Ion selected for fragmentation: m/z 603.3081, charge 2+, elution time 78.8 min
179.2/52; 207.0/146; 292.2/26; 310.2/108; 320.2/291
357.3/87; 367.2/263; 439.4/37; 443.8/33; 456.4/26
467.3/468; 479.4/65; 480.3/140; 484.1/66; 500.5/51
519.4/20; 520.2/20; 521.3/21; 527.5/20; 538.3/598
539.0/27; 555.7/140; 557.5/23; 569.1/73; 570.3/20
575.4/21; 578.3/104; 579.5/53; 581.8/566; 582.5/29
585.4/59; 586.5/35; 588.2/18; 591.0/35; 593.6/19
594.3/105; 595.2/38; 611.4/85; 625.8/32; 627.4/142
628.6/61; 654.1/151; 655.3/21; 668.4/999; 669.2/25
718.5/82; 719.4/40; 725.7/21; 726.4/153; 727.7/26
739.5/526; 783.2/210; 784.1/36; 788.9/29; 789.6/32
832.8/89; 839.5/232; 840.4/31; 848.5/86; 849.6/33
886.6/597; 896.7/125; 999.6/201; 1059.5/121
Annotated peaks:
- 310.2: y2
- 367.2: y3
- 480.3: y4
- 611.4: y5
- 668.4: y6
- 739.5: y7
- 886.6: y8
- 443.8: y8^2
- 999.6: y9
- 500.5: y9^2
- 207.0: b1
- 320.2: b2
- 467.3: b3
- 538.3: b4
- 726.4: b6
- 839.5: b7
- 1059.5: b9
- 179.2: a1
- 439.4: a3
- 840.4: b7 iso1
Proposed peptide: [+43.0058]-YLFAGMLGYK 0.90
PTMs: carbamylation on the N-terminus
Chemical formula: C58H84N12O14S
Theoretical neutral mass: 1204.5951 Da
Error: +5.5 ppm
Matched intensity: 63%
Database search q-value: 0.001
Precursor neutral mass: 1204.602 Da
Order taken from the database: none

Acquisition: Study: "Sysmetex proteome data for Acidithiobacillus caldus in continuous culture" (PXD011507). Sample source (organism): Acidithiobacillus caldus. Sample details: strain: DSM 8584; genome: GCF_000175575.2; setting: axenic continuous culture, 38 °C; medium: Mackintosh basal salt medium with 5 mM potassium tetrathionate, pH 2.0. Enzyme: trypsin. Run on LTQ Orbitrap Elite, fragmented with CID. Fragment masses are of low resolution, good to about 0.5 m/z.